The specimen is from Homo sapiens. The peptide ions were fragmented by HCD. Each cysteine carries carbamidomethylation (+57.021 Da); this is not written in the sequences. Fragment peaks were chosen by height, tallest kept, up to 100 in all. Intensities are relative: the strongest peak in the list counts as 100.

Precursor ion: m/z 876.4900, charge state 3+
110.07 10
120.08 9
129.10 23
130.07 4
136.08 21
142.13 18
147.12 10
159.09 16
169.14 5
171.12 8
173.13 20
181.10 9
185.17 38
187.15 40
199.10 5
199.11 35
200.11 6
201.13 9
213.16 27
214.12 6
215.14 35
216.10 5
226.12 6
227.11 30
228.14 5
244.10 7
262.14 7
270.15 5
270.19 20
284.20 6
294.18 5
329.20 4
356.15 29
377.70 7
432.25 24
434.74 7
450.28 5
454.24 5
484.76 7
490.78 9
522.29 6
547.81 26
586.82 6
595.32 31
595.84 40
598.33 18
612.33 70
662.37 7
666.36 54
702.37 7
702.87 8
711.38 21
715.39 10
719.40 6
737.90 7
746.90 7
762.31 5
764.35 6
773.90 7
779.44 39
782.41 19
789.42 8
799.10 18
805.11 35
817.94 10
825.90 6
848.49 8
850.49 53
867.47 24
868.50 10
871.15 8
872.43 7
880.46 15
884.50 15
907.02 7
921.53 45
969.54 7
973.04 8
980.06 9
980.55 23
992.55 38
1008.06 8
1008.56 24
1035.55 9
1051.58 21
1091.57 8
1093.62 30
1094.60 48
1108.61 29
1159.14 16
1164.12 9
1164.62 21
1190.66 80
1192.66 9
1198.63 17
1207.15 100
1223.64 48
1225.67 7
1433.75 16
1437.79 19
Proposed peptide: TITGLNVLRIINEPTAAAIAYGLDK, probability 90%
PTMs: none
Elemental formula: C118H199N31O36
Error: -8.1 ppm
Order not fixed by the main ion series: T1-I2, T3-I11, N12-E13, G22-L23
Labelled peaks: 147.12 is y1, 262.14 is y2, 432.25 is y4, 595.32 is y5, 666.36 is y6, 779.44 is y7, 850.49 is y8, 921.53 is y9, 992.55 is y10, 1093.62 is y11, 1190.66 is y12, 595.84 is y12²⁺, 1433.75 is y14, 215.14 is b2, 129.10 is y1-H2O, 586.82 is y12-H2O²⁺, 187.15 is a2, 214.12 is internal-AAA, 270.15 is internal-PTA, 454.24 is internal-INEP, 136.08 is immonium Y